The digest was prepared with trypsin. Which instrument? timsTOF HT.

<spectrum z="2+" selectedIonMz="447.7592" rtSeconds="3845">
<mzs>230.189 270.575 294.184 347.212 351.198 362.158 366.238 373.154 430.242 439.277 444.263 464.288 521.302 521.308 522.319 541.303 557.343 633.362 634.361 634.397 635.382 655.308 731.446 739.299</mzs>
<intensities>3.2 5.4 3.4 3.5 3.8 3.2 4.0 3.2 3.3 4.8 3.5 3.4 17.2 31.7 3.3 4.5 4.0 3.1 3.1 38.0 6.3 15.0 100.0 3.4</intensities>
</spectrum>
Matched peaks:
- 294.18: y2
- 351.20: y3
- 464.29: y4
- 521.31: y5
- 634.40: y6
- 731.45: y7
Proposed sequence: YPLGIGFK
Conf.: 99%
Calculated monoisotopic mass: 893.5011 Da | Precursor error: +3.1 ppm | Intensity explained: 66% | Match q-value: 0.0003